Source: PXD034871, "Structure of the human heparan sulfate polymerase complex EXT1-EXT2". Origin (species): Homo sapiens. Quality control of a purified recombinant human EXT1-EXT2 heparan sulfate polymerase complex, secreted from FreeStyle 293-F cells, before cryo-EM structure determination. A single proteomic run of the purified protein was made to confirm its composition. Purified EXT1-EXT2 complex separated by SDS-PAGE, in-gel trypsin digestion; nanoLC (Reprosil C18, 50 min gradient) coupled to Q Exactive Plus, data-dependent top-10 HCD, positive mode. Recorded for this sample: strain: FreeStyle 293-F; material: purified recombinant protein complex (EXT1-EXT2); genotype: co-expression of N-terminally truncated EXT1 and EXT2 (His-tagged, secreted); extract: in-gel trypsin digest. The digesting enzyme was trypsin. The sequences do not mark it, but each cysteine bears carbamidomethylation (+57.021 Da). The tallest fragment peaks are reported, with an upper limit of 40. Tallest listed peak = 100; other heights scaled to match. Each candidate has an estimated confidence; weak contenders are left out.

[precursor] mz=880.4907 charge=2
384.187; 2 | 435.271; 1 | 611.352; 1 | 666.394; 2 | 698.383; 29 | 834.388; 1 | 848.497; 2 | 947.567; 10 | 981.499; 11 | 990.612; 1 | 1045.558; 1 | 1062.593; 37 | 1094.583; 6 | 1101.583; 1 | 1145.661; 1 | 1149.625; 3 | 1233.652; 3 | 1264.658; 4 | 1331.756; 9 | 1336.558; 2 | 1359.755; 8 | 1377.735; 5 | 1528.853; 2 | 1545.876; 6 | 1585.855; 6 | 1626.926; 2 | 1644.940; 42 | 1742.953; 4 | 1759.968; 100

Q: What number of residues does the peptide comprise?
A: Length: 16 residues.

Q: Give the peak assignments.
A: 1759.968: prec, 1644.940: y15, 1062.593: b10, 698.383: y6, 981.499: y9, 947.567: b9, 1359.755: b13, 1094.583: y10, 1585.855: b15, 1545.876: y14, 1149.625: b11, 1233.652: y11-NH3, 1528.853: y14-NH3, 384.187: y3-NH3, 1626.926: y15-H2O, 666.394: b6, 611.352: y5, 1045.558: b10-NH3

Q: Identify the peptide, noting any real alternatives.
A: DVPVVRLPADSPIPER (almost certain)

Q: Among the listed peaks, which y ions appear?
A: y5, y6, y9, y10, y14 and y15.

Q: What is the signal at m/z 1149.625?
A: You are looking at b11 at m/z 1149.625, which corresponds to the first 11 residues (DVPVVRLPADS), charge 1+.